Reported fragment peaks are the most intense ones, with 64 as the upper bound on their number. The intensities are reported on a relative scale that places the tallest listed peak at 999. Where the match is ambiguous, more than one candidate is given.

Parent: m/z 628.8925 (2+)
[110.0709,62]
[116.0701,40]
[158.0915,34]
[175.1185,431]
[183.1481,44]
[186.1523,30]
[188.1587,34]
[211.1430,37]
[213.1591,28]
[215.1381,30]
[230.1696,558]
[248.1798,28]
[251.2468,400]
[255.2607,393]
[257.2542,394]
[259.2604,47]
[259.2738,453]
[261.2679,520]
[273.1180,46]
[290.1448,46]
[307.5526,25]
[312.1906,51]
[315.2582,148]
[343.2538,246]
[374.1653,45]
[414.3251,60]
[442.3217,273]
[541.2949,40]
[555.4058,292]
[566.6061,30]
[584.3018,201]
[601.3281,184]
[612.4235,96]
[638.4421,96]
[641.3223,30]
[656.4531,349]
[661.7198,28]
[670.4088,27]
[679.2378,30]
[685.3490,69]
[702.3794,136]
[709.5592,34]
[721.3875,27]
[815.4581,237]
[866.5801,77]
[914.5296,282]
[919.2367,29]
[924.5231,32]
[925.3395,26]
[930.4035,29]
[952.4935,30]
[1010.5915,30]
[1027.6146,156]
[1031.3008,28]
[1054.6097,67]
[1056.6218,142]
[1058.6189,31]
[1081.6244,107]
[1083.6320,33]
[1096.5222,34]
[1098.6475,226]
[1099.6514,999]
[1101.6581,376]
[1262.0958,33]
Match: (tmt)-LVITPLTDR
How sure: 98%
Modified residues: a TMT 6/10/11-plex tag on the N-terminus
Calculated mass: 1255.7703 Da
Precursor error: +0.1 ppm
Explained intensity: 41%
Bonds covered: 6 of 8
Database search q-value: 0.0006
Stretches of unproven order: P5-T7
Fragment annotation: 175.1185 is y1, 290.1448 is y2, 601.3281 is y5, 702.3794 is y6, 815.4581 is y7, 914.5296 is y8, 343.2538 is b1, 442.3217 is b2, 555.4058 is b3, 656.4531 is b4, 158.0915 is y1-17, 273.1180 is y2-17, 374.1653 is y3-17, 584.3018 is y5-17, 685.3490 is y6-17, 638.4421 is b4-18, 315.2582 is a1, 414.3251 is a2, 312.1906 is int ITP, 230.1696 is tag ion

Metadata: Origin (species): Mytilus galloprovincialis. Sample details: run type: fraction series; material: gills; mixed conditions: control, solvent control (acetone) and TDCPP 10 µg/L at 7 and 28 days; extract: high pH reversed-phase peptide fraction; fraction: fraction 7. The peptides come from proteins digested with trypsin. Instrument = LTQ Orbitrap Elite.